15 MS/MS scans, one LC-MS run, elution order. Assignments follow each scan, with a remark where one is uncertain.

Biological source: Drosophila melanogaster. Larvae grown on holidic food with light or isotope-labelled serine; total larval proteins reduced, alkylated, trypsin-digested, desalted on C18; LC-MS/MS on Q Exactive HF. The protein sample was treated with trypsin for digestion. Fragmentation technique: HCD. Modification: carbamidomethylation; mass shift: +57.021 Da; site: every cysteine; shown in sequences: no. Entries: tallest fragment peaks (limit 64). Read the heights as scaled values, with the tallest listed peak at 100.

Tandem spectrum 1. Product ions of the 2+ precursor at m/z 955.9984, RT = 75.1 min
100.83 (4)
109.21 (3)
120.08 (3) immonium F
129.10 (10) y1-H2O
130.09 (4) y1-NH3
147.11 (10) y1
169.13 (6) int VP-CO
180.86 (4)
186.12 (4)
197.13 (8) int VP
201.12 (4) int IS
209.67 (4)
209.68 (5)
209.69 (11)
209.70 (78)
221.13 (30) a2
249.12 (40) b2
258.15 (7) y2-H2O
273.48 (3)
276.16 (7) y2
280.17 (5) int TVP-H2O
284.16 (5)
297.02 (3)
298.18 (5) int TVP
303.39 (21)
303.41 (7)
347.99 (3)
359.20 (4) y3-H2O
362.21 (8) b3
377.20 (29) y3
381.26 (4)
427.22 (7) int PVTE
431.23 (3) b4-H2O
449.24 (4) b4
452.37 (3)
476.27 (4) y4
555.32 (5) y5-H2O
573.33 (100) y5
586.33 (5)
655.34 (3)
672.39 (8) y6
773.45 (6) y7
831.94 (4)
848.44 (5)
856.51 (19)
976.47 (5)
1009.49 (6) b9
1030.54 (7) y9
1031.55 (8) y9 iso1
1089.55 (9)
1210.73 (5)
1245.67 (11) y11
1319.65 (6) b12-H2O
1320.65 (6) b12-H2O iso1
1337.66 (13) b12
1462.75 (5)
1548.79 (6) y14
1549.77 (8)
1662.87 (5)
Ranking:
  TFISTDSKEQTVPVTEK via the M+1 peak (99%)
Intensity explained: 62%

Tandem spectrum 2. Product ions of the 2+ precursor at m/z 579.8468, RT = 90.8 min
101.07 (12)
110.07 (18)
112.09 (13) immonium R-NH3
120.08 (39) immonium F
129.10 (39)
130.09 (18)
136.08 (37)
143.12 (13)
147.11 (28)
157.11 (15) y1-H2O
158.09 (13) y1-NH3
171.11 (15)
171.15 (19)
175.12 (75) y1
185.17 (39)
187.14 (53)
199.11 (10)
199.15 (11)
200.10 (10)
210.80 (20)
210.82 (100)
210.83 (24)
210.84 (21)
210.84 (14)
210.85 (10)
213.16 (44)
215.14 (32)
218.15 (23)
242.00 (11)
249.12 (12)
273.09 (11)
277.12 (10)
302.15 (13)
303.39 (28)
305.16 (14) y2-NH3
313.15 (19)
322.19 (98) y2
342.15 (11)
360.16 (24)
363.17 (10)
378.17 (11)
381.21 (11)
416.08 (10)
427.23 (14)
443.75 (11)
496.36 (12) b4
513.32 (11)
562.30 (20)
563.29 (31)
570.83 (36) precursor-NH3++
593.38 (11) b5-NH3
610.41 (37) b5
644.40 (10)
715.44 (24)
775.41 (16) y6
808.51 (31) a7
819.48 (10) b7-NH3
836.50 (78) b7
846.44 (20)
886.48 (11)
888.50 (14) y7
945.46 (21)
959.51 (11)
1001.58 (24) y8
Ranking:
  RLIINPEFR via the M+1 peak (99%)
Intensity explained: 36%

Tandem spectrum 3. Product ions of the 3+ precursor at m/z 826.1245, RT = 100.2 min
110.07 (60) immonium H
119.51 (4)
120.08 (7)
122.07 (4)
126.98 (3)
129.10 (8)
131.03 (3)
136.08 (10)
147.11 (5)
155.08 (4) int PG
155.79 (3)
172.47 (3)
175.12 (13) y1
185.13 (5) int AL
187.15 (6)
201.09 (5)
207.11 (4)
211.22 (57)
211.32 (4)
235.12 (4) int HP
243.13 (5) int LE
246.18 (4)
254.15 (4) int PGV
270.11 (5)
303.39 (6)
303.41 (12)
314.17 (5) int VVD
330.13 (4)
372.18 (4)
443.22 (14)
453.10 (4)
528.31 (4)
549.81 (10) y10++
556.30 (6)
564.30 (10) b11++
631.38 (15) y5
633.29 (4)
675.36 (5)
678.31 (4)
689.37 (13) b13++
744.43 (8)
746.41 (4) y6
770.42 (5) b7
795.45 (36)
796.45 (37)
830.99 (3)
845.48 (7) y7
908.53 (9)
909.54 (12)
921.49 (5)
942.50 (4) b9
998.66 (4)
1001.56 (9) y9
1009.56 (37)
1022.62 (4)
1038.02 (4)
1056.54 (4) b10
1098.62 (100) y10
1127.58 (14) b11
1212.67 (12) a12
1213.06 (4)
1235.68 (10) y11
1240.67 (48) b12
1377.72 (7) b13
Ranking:
  RLEGTNVTANALHPGVVDTEIIR via the M+1 peak (99%)
Intensity explained: 51%

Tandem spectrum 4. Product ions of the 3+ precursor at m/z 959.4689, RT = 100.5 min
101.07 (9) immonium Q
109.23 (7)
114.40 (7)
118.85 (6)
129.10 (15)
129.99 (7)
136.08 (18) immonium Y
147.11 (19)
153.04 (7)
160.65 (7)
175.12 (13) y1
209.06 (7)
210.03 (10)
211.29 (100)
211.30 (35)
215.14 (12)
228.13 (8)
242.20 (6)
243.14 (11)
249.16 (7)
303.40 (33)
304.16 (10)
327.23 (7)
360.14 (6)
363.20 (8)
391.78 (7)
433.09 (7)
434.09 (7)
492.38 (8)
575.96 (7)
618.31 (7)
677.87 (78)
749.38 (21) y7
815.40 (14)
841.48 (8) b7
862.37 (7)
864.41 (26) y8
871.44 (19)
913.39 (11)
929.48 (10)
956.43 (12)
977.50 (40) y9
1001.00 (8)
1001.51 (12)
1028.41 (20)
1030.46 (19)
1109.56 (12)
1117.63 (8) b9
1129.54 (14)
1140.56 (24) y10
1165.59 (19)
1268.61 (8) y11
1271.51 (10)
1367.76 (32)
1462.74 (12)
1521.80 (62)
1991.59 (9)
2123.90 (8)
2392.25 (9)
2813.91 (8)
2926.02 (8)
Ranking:
  KINDKEIYLCDSGAQYLDGTTDVTR via the M+1 peak (90%)
Intensity explained: 18%

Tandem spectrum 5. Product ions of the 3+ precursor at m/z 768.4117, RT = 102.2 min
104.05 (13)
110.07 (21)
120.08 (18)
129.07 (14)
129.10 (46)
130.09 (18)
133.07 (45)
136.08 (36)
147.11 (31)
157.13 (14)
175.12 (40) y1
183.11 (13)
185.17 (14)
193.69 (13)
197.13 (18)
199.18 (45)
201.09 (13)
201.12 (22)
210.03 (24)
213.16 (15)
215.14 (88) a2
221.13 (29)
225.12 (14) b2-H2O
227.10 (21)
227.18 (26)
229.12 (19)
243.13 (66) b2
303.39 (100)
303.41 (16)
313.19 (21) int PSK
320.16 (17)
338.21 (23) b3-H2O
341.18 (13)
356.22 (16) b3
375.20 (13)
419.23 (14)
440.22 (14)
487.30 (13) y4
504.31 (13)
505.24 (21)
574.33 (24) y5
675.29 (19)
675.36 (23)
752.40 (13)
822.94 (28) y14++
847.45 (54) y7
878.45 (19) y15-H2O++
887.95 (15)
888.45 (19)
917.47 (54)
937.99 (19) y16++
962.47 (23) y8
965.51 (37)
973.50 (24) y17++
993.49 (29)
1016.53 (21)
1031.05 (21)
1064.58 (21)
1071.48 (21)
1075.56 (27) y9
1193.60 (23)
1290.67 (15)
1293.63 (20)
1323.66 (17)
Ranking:
  ELLATEPSKEKLDSWSAQIR via the M+2 peak (99%)
Intensity explained: 31%

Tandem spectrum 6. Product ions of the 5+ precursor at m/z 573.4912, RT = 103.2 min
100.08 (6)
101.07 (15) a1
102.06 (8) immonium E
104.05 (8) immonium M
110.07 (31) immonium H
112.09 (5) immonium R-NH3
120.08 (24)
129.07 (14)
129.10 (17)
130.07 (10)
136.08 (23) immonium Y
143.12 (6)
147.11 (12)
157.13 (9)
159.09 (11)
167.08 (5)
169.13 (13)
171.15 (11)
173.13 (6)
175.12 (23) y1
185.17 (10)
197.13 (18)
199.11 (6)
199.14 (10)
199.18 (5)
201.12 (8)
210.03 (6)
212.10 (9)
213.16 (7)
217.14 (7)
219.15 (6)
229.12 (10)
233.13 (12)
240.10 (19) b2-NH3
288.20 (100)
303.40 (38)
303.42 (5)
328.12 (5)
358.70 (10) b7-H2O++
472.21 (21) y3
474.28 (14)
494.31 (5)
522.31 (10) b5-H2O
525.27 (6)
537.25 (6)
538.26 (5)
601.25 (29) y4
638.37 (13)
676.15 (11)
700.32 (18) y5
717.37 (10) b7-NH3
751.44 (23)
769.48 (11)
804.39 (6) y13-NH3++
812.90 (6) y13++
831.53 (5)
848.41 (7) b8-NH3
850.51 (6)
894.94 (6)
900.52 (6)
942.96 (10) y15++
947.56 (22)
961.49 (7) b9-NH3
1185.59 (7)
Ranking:
  QQLGIHGMLPYVVREPSEQVEHCR via the M+1 peak (90%)
Intensity explained: 33%

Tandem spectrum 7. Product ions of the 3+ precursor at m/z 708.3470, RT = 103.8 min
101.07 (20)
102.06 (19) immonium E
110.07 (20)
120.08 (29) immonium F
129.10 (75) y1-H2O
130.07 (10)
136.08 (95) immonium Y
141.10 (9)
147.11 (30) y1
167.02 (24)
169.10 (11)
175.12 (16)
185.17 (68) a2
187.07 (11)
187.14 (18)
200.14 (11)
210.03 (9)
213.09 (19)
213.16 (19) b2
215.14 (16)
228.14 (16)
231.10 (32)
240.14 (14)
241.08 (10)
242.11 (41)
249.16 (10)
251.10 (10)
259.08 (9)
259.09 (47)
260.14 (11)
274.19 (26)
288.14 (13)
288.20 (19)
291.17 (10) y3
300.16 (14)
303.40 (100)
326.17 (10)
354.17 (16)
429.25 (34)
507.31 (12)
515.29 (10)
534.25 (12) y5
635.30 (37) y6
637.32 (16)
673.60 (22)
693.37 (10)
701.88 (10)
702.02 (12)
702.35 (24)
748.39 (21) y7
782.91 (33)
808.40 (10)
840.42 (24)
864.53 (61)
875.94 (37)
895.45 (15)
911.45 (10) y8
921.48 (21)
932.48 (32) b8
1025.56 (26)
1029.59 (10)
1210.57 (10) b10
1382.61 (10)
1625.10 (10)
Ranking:
  IVEKFEADYDYITNEGSK via the M+2 peak (90%)
Intensity explained: 32%

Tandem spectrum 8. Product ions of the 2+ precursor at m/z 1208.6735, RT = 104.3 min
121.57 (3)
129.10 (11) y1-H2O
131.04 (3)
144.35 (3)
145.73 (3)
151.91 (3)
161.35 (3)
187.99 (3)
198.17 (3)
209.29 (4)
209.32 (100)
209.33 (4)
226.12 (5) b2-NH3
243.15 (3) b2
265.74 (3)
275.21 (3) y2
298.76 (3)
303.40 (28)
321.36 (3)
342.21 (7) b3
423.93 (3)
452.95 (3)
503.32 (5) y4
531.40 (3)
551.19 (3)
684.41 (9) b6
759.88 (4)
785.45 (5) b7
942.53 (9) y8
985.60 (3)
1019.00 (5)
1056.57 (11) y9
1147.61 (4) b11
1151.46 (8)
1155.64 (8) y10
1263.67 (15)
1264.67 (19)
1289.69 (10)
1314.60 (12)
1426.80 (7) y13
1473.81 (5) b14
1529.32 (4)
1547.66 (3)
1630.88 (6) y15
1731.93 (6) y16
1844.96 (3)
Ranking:
  NKVTQLTGFGTIVNPNEVEVKK via the M+1 peak (99%)
Intensity explained: 28%

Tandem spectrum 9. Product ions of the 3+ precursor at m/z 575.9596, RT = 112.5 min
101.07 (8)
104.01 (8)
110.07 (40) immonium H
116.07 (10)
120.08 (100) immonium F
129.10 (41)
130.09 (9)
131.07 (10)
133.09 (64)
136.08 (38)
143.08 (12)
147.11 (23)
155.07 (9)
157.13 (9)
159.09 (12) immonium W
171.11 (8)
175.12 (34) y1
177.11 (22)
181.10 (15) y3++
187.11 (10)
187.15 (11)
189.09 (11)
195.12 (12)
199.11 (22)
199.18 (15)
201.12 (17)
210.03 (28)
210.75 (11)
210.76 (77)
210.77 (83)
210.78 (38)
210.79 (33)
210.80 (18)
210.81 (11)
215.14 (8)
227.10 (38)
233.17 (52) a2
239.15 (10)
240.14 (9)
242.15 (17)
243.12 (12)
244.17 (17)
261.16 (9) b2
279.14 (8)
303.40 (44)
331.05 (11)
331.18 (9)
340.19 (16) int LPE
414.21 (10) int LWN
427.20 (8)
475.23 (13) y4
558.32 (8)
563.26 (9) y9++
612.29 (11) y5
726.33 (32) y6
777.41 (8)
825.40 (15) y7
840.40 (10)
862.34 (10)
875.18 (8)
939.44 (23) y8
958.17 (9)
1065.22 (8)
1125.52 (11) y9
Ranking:
  FLPELWNVNHNADR via the M+1 peak (99%)
Intensity explained: 30%

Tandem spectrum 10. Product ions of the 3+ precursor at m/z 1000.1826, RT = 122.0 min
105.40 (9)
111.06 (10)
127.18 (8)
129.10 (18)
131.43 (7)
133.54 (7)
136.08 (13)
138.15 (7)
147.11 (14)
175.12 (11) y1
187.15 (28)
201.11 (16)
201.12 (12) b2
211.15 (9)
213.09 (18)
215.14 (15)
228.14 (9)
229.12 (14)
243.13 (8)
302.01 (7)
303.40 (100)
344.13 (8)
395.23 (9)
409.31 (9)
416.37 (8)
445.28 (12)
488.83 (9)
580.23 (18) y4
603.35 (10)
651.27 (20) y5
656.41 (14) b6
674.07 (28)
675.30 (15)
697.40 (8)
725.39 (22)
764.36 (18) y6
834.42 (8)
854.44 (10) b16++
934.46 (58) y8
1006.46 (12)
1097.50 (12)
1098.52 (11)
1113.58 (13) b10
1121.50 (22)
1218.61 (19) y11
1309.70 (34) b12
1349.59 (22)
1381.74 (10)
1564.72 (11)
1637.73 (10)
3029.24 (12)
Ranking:
  SISVLRPAECPVPDVSAGQVGLIACNMR via the M+2 peak (90%)
Intensity explained: 28%

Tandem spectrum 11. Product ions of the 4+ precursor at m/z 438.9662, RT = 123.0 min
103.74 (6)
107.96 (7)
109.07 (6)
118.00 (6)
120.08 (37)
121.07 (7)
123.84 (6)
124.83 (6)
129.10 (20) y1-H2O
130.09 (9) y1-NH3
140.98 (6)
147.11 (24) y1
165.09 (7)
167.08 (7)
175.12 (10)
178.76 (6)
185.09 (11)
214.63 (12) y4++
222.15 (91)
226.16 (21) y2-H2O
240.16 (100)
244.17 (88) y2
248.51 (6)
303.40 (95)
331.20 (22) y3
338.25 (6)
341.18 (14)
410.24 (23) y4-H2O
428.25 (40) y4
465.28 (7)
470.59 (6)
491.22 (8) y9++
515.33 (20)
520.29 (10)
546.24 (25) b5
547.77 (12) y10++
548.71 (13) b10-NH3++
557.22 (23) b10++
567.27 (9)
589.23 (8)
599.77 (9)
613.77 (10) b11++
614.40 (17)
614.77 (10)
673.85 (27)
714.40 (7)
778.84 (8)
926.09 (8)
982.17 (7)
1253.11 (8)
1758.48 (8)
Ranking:
  KGMNDLLGMDLVPSPK + a calcium ion in place of two protons (+37.947 Da) (site open) (90%)

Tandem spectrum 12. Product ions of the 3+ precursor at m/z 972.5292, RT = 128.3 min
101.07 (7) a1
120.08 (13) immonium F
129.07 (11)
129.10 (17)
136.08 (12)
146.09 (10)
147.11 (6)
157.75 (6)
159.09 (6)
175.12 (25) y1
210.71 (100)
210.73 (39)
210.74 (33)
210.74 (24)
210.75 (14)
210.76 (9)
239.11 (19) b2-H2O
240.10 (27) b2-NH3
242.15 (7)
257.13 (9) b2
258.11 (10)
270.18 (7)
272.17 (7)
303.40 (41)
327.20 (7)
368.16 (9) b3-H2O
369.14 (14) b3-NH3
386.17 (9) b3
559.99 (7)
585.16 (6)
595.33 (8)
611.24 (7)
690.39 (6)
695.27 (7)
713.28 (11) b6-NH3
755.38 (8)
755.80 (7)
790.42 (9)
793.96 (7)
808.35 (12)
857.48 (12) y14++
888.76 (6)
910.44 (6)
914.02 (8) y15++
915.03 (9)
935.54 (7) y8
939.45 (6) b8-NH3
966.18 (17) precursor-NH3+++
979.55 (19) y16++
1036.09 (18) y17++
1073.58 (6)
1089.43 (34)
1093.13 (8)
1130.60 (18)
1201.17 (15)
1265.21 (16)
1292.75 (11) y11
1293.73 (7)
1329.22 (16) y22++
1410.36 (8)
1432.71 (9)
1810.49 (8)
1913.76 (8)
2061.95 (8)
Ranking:
  QQEQDTLLMIQHRPLFPIFTSSKR via the M+2 peak (90%)
Intensity explained: 29%

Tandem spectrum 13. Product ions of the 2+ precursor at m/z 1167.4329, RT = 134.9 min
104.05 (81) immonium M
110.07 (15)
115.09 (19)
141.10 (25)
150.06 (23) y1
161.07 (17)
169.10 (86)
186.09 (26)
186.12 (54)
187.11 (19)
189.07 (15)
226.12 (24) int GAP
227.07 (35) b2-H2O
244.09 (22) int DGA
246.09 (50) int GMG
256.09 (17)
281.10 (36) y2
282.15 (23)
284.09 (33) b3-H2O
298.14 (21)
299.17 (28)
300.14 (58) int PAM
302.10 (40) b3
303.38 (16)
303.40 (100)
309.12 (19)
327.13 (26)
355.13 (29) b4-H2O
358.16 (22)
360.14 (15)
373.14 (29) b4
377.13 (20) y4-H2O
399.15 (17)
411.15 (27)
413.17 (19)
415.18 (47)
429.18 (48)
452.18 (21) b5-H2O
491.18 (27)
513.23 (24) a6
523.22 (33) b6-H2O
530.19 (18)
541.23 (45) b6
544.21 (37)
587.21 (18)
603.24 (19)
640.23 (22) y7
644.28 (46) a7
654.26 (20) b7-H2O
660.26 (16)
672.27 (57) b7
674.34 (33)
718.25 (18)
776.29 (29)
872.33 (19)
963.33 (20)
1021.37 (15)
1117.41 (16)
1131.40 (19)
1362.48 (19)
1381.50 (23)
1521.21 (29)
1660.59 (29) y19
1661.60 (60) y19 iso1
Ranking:
  EDGAPAMPGMGGMGGMGGMGGMGGMM via the M+2 peak (90%)
Intensity explained: 43%

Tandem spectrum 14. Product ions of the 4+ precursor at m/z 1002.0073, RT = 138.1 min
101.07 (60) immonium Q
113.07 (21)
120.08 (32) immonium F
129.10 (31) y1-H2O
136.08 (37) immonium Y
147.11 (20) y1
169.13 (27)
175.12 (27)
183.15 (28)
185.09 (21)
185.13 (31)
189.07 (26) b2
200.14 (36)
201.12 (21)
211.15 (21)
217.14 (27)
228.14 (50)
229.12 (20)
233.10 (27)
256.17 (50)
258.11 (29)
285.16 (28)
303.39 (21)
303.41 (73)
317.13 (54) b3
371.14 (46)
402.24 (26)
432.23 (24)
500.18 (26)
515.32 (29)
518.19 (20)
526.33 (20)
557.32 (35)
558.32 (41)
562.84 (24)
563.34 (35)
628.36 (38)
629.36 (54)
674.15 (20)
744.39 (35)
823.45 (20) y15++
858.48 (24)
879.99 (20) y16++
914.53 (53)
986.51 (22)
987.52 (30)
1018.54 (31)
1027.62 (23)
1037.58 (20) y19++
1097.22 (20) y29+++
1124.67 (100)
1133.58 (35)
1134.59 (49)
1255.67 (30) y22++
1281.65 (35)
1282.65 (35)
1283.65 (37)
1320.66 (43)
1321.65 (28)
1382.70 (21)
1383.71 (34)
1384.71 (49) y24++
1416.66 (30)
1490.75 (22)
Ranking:
  GMQVDLATGYSIEEICYSQ(deam)VIPTKDRLEGLAAFAEK via the M+1 peak (65%)
  GMQVDLATGYSIEEICYSQVIPTKDRLEGLAAFAEK via the M+2 peak (20%)
  anything else (15%)
Deamidation and a 13C precursor both add about 1 Da.

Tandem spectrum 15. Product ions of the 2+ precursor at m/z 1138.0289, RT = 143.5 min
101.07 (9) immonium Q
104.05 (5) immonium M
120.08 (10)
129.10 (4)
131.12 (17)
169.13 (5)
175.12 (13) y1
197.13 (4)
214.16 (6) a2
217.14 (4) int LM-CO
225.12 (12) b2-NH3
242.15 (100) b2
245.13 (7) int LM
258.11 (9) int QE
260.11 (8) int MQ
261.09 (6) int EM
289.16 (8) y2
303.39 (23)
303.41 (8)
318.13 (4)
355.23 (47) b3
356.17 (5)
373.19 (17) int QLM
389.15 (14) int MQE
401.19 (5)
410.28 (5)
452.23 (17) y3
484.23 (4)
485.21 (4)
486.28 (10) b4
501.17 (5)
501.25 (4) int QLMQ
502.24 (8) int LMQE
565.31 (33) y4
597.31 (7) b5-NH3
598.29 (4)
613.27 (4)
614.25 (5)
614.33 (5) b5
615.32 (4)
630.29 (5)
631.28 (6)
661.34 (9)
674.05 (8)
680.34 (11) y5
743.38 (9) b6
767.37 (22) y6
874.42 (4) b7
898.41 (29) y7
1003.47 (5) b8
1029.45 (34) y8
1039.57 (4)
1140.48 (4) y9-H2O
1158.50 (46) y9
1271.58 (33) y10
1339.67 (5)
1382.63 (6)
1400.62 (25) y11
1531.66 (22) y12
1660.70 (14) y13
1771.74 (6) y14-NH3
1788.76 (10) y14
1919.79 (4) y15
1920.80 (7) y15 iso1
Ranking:
  LQLMQEMEIEMMSDLYNR via the M+1 peak (99%)
Intensity explained: 80%